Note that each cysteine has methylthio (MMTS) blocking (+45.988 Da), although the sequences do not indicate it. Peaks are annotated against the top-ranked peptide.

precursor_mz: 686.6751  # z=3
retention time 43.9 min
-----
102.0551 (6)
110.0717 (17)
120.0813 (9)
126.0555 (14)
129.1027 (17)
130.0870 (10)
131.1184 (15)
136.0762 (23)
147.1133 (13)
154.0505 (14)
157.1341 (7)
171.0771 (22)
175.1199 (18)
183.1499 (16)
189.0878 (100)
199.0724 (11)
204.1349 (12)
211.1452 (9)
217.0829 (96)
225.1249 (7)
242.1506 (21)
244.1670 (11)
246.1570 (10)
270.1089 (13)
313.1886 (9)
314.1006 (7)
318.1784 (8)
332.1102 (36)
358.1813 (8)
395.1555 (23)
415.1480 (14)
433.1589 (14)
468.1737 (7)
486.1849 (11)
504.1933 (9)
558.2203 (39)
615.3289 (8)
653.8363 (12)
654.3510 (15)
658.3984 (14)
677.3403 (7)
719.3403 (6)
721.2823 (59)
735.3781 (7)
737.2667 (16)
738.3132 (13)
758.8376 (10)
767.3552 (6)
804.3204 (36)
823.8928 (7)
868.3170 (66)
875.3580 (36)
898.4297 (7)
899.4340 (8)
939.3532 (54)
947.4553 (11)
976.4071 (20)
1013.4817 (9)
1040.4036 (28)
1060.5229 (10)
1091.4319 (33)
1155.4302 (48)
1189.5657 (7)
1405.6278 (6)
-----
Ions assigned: 147.1133: y1+, 1060.5229: y9+, 1189.5657: y10+, 1405.6278: y12+, 767.3552: y13++, 823.8928: y14++, 242.1506: b2+, 313.1886: b3+, 653.8363: b12++, 129.1027: y1-H2O+, 130.0870: y1-NH3+, 758.8376: y13-NH3++, 225.1249: b2-NH3+, 947.4553: b17-H2O++, 102.0551: E immonium, 110.0717: H immonium, 120.0813: F immonium
Candidate: LQAVIQDTENGHDEFTLK [90%]
Modifications: none
Chemical formula: C89H140N24O32
Theoretical neutral mass: 2057.0065 Da
Precursor error: -1.5 ppm
Matched intensity: 14%
Bond coverage: 9 of 17
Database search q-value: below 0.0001
Protein: Elongation factor G, mitochondrial (MEF1, P25039)
Position in protein: 690-707
Stretches of unproven order: L1-Q2, D7-T8, N10-H12, D13-L17

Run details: The sample was prepared from Saccharomyces cerevisiae. Digestion was done with trypsin.